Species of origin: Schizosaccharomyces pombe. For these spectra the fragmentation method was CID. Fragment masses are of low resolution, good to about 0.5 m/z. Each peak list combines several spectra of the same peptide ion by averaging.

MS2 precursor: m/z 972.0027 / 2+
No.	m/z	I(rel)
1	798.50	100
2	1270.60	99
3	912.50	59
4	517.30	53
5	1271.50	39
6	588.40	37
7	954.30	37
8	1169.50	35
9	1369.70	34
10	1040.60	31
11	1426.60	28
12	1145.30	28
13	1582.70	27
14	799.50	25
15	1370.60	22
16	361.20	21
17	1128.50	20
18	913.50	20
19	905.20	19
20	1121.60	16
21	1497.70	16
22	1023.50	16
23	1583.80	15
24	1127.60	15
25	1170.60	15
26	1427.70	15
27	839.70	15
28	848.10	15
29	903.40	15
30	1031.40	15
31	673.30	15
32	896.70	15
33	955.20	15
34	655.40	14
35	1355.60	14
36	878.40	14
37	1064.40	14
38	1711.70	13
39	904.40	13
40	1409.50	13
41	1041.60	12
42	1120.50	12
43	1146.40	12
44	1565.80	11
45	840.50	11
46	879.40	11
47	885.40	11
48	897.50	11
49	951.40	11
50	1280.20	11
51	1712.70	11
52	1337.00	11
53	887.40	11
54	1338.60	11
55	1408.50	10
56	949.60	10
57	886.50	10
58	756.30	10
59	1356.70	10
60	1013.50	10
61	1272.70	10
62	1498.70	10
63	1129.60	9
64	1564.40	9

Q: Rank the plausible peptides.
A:
1) LGAGFQVTEQNPLAGVEGR (99%)

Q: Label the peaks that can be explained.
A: 361.20 y3; 517.30 y5; 588.40 y6; 798.50 y8; 912.50 y9; 1040.60 y10; 1169.50 y11; 1270.60 y12; 1369.70 y13; 1497.70 y14; 673.30 b7; 903.40 b9; 1031.40 b10; 1355.60 b13; 1426.60 b14; 1582.70 b16; 1711.70 b17; 1023.50 y10-NH3; 655.40 b7-H2O; 756.30 b8-H2O; 885.40 b9-H2O; 1013.50 b10-H2O; 1127.60 b11-H2O; 1128.50 b11-NH3; 1338.60 b13-NH3; 1565.80 b16-NH3; 799.50 y8+i; 913.50 y9+i; 1041.60 y10+i; 1129.60 b11-NH3+i; 1170.60 y11+i; 1271.50 y12+i; 1356.70 b13+i; 1370.60 y13+i; 1427.70 b14+i; 1498.70 y14+i; 1583.80 b16+i; 1712.70 b17+i

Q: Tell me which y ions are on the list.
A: y3, y5, y6, y8, y9, y10, y11, y12, y13 and y14.

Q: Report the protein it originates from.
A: Protein urg3 (urg3, Q9US42), residues 170 to 188.

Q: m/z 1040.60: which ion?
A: m/z 1040.60 is due to y10, that is, the last 10 residues (QNPLAGVEGR), charge 1+.